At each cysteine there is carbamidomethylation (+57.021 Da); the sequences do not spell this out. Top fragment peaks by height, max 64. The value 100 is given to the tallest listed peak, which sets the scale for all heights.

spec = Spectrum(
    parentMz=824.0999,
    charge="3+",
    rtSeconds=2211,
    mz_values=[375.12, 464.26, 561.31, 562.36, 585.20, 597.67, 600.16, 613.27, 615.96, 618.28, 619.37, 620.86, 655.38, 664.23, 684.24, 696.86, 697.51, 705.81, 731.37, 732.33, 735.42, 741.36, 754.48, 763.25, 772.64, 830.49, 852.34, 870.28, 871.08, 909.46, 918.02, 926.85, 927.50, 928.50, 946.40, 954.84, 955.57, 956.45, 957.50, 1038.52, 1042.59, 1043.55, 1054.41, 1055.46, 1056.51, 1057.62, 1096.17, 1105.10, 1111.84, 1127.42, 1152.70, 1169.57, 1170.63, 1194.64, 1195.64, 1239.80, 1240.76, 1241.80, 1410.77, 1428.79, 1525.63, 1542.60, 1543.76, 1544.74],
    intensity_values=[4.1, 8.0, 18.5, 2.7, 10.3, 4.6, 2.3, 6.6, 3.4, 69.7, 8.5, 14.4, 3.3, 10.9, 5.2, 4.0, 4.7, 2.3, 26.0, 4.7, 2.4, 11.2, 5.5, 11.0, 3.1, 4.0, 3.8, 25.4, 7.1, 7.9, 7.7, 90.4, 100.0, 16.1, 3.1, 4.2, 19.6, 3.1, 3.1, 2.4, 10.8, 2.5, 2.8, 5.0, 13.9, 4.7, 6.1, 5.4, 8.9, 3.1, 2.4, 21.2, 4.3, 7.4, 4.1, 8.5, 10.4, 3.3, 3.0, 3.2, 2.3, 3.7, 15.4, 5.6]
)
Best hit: LVINQQ[Deamidated]TEEIASTDPVLGPTTSR, 35%; or LVIN[Deamidated]QQTEEIASTDPVLGPTTSR, 30%; or LVINQ[Deamidated]QTEEIASTDPVLGPTTSR, 30%
These differ only in where the modification sits.
From protein: General secretion pathway protein D (gspD, Q1D9E0)
Interpreted peaks, taking the likeliest candidate: 464.26 y4; 561.31 y5; 562.36 y5 iso1; 585.20 b10 2+; 615.96 y12 2+; 618.28 y6; 619.37 y6 iso1; 620.86 b11 2+; 655.38 b12-H2O 2+; 664.23 b12 2+; 697.51 b6; 705.81 b13-H2O 2+; 731.37 y7; 732.33 y7 iso1; 763.25 b14-H2O 2+ or y15-H2O 2+; 830.49 y8; 870.28 b16 2+; 918.02 b17-H2O 2+; 926.85 b17 2+; 927.50 y9 or b8; 955.57 b18 2+; 1038.52 b9-H2O; 1042.59 y10; 1043.55 y10 iso1; 1056.51 b9; 1057.62 b9 iso1; 1096.17 b21-H2O 2+; 1105.10 b21 2+; 1169.57 b10; 1170.63 b10 iso1; 1240.76 b11; 1241.80 b11 iso1; 1410.77 b13-H2O; 1428.79 b13; 1543.76 y15 or b14

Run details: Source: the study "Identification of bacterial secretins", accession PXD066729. Cell envelopes isolated by mechanical breakage and differential centrifugation, Triton X-100 autolysis, ultracentrifugation, CsCl and sucrose gradients; nozzle-enriched fractions or SDS-PAGE bands trypsin-digested; label-free LC-MS/MS on Orbitrap Elite. The sample: organism: Myxococcus xanthus; strain: DK1622; material: cell envelope. enzyme=trypsin. Instrument: LTQ Orbitrap Elite; fragmentation: CID. Fragments were measured at unit resolution, so match them within 0.5 m/z.